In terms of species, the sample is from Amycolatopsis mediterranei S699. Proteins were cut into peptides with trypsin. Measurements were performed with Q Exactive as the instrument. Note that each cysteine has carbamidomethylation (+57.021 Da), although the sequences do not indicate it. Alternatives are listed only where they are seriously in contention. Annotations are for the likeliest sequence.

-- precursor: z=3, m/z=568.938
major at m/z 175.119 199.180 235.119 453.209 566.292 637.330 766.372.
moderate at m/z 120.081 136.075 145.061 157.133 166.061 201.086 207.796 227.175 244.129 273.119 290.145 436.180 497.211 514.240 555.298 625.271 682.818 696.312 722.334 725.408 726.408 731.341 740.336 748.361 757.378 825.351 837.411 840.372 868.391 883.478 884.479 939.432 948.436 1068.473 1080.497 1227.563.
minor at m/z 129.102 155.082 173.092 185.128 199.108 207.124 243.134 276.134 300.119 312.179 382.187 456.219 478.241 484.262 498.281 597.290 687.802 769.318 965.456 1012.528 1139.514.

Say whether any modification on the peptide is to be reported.
No, none to report.

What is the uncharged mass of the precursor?
1703.792 Da, calculated as (m/z − 1.00728) × 3.

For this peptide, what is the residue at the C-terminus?
R (arginine).

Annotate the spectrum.
m/z 120.081: imm F
m/z 136.075: imm Y
m/z 145.061: b2
m/z 157.133: int. AL-CO
m/z 173.092: int. AE-CO
m/z 175.119: y1
m/z 185.128: int. AL
m/z 201.086: int. AE
m/z 207.124: int. PH-CO
m/z 235.119: int. PH
m/z 244.129: b3
m/z 273.119: y2-NH3
m/z 290.145: y2
m/z 382.187: int. PHF
m/z 436.180: y3-NH3
m/z 453.209: y3
m/z 478.241: b5
m/z 497.211: int. PHFD
m/z 566.292: y4
m/z 625.271: int. PHFDQ
m/z 637.330: y5
m/z 682.818: y11++
m/z 696.312: int. PHFDQA
m/z 731.341: y12++
m/z 740.336: b7
m/z 748.361: y6-H2O
m/z 766.372: y6
m/z 837.411: y7
m/z 868.391: b8
m/z 939.432: b9
m/z 948.436: y8-NH3
m/z 1068.473: b10
m/z 1080.497: y9
m/z 1139.514: b11
m/z 1227.563: y10

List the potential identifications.
SGVPHFDQAEALYDR
Confidence: 99%
Looks chimeric with: LLETSFQGTGLGSVHR/3 at m/z 567.97, with b2 227.175, y2 312.179, y4 498.281, y5 555.298, y7 725.408, y9 883.478